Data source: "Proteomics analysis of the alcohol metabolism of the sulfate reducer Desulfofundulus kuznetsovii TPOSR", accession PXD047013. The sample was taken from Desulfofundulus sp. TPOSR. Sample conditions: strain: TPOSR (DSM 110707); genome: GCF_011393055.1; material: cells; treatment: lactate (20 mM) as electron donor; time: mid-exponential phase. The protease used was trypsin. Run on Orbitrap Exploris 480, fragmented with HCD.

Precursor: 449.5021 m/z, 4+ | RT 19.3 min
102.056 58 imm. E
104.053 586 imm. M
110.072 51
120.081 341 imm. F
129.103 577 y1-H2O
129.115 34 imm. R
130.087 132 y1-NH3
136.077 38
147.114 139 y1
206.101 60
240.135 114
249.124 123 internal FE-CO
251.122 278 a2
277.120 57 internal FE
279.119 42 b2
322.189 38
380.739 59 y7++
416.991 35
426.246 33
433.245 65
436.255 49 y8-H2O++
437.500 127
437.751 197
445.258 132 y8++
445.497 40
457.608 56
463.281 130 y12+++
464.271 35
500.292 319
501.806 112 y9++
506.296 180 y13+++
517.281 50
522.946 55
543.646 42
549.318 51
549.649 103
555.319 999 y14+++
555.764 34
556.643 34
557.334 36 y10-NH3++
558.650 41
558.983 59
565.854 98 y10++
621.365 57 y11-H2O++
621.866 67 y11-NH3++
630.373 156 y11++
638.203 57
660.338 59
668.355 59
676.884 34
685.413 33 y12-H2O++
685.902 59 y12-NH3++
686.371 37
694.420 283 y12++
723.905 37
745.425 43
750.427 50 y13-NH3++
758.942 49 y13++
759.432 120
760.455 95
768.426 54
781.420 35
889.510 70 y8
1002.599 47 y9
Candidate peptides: {"MFEKEKLESIRVSAK": "99%"}
Modified residues: none | Error: +4.6 ppm | Matched intensity: 69% | Protein: methylmalonyl-CoA mutase (SAMN02745219_00420, A0A1M6BJS7) | Precursor neutral mass: 1793.979 Da | Order not shown by the fragments: S9-A14